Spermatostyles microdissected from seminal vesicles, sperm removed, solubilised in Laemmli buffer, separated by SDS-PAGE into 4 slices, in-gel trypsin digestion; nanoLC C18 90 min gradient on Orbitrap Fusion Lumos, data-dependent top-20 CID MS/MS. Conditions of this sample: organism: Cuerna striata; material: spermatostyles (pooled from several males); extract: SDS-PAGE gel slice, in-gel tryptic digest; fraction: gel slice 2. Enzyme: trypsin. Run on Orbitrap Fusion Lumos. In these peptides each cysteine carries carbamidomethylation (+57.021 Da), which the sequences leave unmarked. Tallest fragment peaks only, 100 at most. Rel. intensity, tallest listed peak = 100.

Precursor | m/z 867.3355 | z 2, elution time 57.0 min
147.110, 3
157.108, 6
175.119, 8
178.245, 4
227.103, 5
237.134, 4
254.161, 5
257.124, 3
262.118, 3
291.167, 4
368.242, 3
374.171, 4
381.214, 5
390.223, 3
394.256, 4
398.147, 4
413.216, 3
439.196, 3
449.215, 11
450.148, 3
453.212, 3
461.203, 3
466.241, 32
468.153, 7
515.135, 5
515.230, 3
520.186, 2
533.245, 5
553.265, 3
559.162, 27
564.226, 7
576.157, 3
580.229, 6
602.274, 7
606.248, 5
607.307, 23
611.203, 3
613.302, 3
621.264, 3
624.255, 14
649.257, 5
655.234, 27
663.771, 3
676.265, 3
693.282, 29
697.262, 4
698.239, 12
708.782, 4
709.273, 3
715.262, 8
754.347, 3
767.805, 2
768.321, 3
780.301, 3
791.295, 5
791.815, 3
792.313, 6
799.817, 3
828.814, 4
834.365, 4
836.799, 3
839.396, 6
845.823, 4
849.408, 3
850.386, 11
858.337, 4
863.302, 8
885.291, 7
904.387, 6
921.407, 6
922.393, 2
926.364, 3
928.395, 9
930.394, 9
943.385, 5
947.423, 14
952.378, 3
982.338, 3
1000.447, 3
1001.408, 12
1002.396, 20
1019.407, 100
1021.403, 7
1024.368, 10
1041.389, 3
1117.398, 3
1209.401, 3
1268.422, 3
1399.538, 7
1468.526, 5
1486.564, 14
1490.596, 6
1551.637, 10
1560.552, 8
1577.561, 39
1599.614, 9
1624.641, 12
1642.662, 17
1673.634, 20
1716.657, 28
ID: RPPDFCMDPTCCR, carrying a sodium ion in place of a proton (+21.982 Da) at an undetermined site 0.90
Fragment ions:
175.119: y1
693.282: y5
1268.422: y9
1577.561: y12
254.161: b2
466.241: b4
613.302: b5
904.387: b7
1041.389: b8
157.108: y1-18
237.134: b2-17
449.215: b4-17
1024.368: b8-17
858.337: precursor-18^2+
520.186: internal PDFC
576.157: internal FCMD[Cation:Na]